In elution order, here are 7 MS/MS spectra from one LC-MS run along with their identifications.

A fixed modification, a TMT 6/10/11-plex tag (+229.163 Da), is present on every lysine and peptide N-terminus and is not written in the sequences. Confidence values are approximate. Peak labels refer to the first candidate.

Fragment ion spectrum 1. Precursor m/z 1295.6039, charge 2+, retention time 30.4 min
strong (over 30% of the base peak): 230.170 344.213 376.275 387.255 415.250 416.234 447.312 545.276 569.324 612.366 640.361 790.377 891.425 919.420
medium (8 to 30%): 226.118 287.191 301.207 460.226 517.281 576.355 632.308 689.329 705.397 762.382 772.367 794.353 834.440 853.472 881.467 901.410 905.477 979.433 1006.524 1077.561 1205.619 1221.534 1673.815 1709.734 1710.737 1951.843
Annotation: y_6 460.226, y_10 794.353, y_13 979.433, y_16 1221.534, y_22 1709.734, b_1 287.191, b_2 344.213, b_3 415.250, b_5 569.324, b_6 640.361, b_9 881.467, a_3 387.255, a_6 612.366, a_9 853.472, int. GAP 226.118, intact tag 230.170, y_22 isotope 1710.737
Peptide candidates:
- GGAPGAPGSPGGGGYGGQGGAGGGYGGGGGR (confidence 90%)
Modifications: only the fixed ones
Theoretical neutral mass: 2589.1908 Da
Mass error: +1.0 ppm

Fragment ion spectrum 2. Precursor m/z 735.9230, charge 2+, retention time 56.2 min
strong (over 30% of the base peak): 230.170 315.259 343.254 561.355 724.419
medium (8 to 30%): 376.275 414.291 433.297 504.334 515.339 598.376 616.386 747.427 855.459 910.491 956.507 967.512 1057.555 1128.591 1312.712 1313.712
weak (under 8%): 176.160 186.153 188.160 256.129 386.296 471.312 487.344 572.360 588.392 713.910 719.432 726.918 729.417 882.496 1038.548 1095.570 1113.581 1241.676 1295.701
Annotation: y_1 376.275, y_2 433.297, y_3 504.334, y_4 561.355, y_5 724.419, y_6 855.459, y_7 956.507, y_8 1057.555, y_9 1128.591, b_1 343.254, b_2 414.291, b_3 515.339, b_4 616.386, b_5 747.427, b_6 910.491, b_7 967.512, b_8 1038.548, b_9 1095.570, b_4-H2O 598.376, b_5-H2O 729.417, a_1 315.259, a_2 386.296, a_3 487.344, a_4 588.392, a_5 719.432, a_6 882.496, p-H2O++ 726.918, intact tag 230.170
Peptide candidates:
- IATTMYGAGK (confidence 99%)
Modifications: only the fixed ones
Theoretical neutral mass: 1469.8318 Da
Mass error: -0.2 ppm

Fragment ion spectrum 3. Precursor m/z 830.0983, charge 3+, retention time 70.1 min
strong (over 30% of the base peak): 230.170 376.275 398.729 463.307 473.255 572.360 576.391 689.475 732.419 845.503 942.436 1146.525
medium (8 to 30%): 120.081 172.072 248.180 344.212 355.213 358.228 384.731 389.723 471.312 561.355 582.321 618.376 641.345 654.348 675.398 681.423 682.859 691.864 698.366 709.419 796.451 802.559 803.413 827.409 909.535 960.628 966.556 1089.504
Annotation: y_1 376.275, y_3 561.355, y_4 618.376, y_5 675.398, y_6 732.419, y_7 845.503, b_1 344.212, b_2 473.255, b_4 641.345, b_5 698.366, b_6 827.409, b_7 942.436, b_8 1089.504, b_9 1146.525, int. NG 172.072, F immonium 120.081, intact tag 230.170
Peptide candidates:
- NEPAGEDFGINGNVIGGGGQK (confidence 99%)
Modifications: only the fixed ones
Theoretical neutral mass: 2487.2760 Da
Mass error: -1.2 ppm

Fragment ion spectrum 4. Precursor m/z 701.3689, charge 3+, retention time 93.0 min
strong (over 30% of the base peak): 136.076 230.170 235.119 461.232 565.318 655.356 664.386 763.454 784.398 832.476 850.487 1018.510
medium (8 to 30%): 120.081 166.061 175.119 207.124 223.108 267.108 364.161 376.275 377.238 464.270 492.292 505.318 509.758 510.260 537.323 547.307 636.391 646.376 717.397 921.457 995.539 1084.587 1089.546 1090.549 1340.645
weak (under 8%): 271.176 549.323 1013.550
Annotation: y_1 175.119, y_4 492.292, y_5 655.356, y_6 784.398, y_7 921.457, y_7++ 461.232, y_8 1018.510, y_8++ 509.758, y_9 1089.546, b_1 377.238, b_2 464.270, b_3 565.318, b_4 664.386, b_5 763.454, b_6 850.487, b_7 1013.550, b_8 1084.587, y_2-NH3 271.176, b_3-H2O 547.307, b_4-H2O 646.376, b_6-H2O 832.476, b_7-H2O 995.539, a_3 537.323, a_4 636.391, int. PH-CO 207.124, int. PH 235.119, int. HE 267.108, int. PHE 364.161, F immonium 120.081, Y immonium 136.076, intact tag 230.170, y_8++ isotope 510.260, y_9 isotope 1090.549
Peptide candidates:
- FSTVVSYAPHEYGFLR (confidence 99%)
Modifications: only the fixed ones
Theoretical neutral mass: 2101.0836 Da
Mass error: +0.6 ppm

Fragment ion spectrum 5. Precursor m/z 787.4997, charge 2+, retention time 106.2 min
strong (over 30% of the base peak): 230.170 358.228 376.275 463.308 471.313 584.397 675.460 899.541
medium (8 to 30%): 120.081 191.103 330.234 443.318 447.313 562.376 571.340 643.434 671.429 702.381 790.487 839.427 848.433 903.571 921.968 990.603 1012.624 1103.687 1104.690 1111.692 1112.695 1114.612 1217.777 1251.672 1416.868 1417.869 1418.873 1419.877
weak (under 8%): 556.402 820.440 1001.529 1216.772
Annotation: y_1 376.275, y_2 463.308, y_3 562.376, y_4 675.460, y_5 790.487, y_6 903.571, y_7 990.603, y_8 1103.687, y_9 1216.772, b_1 358.228, b_2 471.313, b_3 584.397, b_4 671.429, b_6 899.541, b_7 1012.624, b_8 1111.692, a_1 330.234, a_2 443.318, a_3 556.402, a_4 643.434, intact tag 230.170, y_8 isotope 1104.690, b_8 isotope 1112.695, y_9 isotope 1217.777
Peptide candidates:
- QLISLDLVSK (confidence 99%)
Modifications: only the fixed ones
Theoretical neutral mass: 1572.9856 Da
Mass error: -0.5 ppm

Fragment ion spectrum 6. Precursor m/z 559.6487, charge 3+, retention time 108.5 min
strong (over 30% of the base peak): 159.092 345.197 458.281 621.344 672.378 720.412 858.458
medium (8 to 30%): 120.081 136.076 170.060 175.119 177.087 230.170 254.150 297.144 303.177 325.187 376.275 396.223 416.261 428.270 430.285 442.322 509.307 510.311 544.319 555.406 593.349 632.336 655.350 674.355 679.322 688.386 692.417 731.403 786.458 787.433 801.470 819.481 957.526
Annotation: y_1 175.119, y_2 303.177, y_3 416.261, y_4 544.319, y_5 672.378, y_6 858.458, y_7 957.526, b_1 345.197, b_2 458.281, b_3 621.344, b_4 720.412, b_5 819.481, y_5-NH3 655.350, b_5-H2O 801.470, a_2 430.285, a_3 593.349, a_4 692.417, Y immonium 136.076, W immonium 159.092, intact tag 230.170
Peptide candidates:
- DIYVVWQQLQR (confidence 99%)
Modifications: only the fixed ones
Theoretical neutral mass: 1675.9249 Da
Mass error: -0.4 ppm

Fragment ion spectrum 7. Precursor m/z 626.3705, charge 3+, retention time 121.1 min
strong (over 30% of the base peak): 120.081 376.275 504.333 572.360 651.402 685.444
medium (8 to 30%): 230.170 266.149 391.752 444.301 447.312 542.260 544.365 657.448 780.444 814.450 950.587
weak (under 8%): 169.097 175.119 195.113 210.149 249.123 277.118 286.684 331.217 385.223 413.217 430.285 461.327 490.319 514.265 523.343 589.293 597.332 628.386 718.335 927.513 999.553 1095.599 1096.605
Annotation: y_1 376.275, y_2 447.312, y_3 504.333, y_4 651.402, y_5 780.444, y_6 927.513, y_8 1095.599, b_1 331.217, b_2 444.301, b_3 572.360, b_4 685.444, b_7 950.587, y_2-NH3 430.285, a_3 544.365, a_4 657.448, int. PA 169.097, int. PP 195.113, int. FE-CO 249.123, int. PPA 266.149, int. FE 277.118, int. PPAF 413.217, int. PPAFE 542.260, F immonium 120.081, intact tag 230.170
Peptide candidates:
- TLQLPPAFEFGAK (confidence 99%)
Modifications: only the fixed ones
Theoretical neutral mass: 1876.0864 Da
Mass error: +1.7 ppm

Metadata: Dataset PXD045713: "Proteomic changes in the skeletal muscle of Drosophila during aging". Biological source: Drosophila melanogaster. Conditions of this sample: run type: fraction series; strain: w1118; material: thorax (skeletal muscle), male; mixed conditions: age 1 week and 8 weeks; fraction: 8. The enzyme used for digestion was trypsin. The peptide ions were fragmented by HCD; the mass spectrometer was Orbitrap Fusion.